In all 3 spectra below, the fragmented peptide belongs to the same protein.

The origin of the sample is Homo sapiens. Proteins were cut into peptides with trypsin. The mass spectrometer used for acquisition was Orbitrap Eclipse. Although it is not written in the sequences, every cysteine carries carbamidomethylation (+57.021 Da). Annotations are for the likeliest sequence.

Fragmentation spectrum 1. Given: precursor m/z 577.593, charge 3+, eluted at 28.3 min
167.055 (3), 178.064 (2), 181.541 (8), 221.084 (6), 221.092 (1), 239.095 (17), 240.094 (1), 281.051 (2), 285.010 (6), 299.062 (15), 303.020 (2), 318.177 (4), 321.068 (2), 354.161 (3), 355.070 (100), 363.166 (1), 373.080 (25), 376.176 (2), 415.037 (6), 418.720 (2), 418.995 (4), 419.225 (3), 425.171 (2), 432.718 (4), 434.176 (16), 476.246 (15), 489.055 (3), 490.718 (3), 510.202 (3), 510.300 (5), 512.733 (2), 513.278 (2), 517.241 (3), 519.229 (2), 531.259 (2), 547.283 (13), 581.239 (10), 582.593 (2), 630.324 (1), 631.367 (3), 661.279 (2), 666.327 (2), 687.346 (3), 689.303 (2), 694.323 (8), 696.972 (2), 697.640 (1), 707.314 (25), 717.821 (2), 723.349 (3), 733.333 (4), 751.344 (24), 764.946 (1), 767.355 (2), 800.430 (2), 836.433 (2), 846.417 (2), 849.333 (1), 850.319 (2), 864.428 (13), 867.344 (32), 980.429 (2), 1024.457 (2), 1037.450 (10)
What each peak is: 221.09 = b2 | 318.18 = y3 | 321.07 = int CC | 354.16 = y7^2 | 363.17 = b4 | 419.23 = y4 | 425.17 = y8-18^2 | 434.18 = y8^2 | 476.25 = y5 | 490.72 = y9^2 | 510.20 = b5 | 517.24 = b6-64 | 519.23 = y10^2 | 547.28 = y6 | 581.24 = b6 | 630.32 = b7-64 | 666.33 = a7 | 687.35 = b8-64 | 689.30 = y7-18 | 694.32 = b7 | 707.31 = y7 | 723.35 = a8 | 733.33 = b8-18 | 751.34 = b8 | 800.43 = b9-64 | 836.43 = a9 | 846.42 = b9-18 | 849.33 = y8-18 | 850.32 = y8-17 | 864.43 = b9 | 867.34 = y8 | 980.43 = y9 | 1024.46 = b10 | 1037.45 = y10
Best candidate: YGAAM(+15.99)ALGICCAGTGNK
Confidence: 99%
Not ruled out: -

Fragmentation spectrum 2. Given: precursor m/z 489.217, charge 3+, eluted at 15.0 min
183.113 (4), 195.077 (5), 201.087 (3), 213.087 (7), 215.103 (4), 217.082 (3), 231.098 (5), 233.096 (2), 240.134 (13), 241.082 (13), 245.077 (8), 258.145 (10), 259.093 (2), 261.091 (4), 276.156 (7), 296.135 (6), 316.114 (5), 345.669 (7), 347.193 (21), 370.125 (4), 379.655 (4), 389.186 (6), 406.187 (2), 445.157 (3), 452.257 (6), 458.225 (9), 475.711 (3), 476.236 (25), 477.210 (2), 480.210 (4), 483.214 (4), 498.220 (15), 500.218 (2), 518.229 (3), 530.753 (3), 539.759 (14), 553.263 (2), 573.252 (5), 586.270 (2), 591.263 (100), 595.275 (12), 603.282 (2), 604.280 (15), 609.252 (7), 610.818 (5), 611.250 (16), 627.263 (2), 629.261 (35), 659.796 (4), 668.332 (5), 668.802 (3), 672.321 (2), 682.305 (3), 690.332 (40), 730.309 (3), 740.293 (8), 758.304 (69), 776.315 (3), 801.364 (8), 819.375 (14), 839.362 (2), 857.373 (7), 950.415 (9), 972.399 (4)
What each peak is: 201.09 = int EA | 215.10 = int VD | 217.08 = int DE-28 | 231.10 = a2 | 233.10 = int ME-28 | 241.08 = b2-18 | 245.08 = int DE | 258.15 = y2-18 | 259.09 = b2 | 261.09 = int ME | 276.16 = y2 | 296.14 = y5^2 | 316.11 = int DEA | 345.67 = y6^2 | 347.19 = y3 | 370.13 = b3-18 | 379.66 = b6-18^2 | 389.19 = int EKM | 445.16 = int DEAE | 458.23 = y4-18 | 475.71 = y8^2 | 476.24 = y4 | 483.21 = parent-18^3 | 498.22 = b4-18 | 518.23 = int EEKM | 530.75 = y9-18^2 | 539.76 = y9^2 | 573.25 = y5-18 | 591.26 = y5 | 595.28 = y10-18^2 | 604.28 = y10^2 | 629.26 = b5-18 | 659.80 = y11-18^2 | 668.80 = y11^2 | 672.32 = y6-18 | 690.33 = y6 | 758.30 = b6-18 | 776.32 = b6 | 801.36 = y7-18 | 819.38 = y7 | 857.37 = b7-18 | 950.42 = y8 | 972.40 = b8-18
Best candidate: EEEKMEVDEAEK
Confidence: 99%
Not ruled out: -

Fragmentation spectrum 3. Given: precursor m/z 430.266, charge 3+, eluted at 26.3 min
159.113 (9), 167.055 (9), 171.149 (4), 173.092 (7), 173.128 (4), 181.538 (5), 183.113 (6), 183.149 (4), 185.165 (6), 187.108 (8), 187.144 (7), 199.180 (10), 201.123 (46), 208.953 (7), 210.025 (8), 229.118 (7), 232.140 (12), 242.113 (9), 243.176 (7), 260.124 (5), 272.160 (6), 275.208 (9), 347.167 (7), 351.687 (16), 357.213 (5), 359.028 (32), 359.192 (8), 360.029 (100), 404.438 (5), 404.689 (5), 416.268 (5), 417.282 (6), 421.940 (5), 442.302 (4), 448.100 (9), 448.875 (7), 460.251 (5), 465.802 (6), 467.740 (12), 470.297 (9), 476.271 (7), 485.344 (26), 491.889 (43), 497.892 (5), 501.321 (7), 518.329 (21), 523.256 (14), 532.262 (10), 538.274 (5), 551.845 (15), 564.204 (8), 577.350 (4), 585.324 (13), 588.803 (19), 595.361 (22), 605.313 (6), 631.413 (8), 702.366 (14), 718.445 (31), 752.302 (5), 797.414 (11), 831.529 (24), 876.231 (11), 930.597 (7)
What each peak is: 159.11 = a2 | 187.11 = b2 | 201.12 = y2-17 | 242.11 = int STA-18 | 260.12 = int STA | 272.16 = int TAV | 359.19 = b4 | 416.27 = y8^2 | 417.28 = y4 | 465.80 = y9^2 | 501.32 = y10^2 | 518.33 = y5 | 551.85 = y11^2 | 595.36 = y12^2 | 631.41 = y6 | 718.45 = y7 | 831.53 = y8 | 930.60 = y9
Best candidate: VSTAVLSITAKAK
Confidence: 99%
Not ruled out: -

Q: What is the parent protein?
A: 26S proteasome non-ATPase regulatory subunit 1 (PSMD1, Q99460).

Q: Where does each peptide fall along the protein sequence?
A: YGAAMALGICCAGTGNK (650-666), VSTAVLSITAKAK (828-840), EEEKMEVDEAEK (850-861).

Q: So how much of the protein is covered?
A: Residues covered: 42; residues in the protein: 953; coverage: 4%.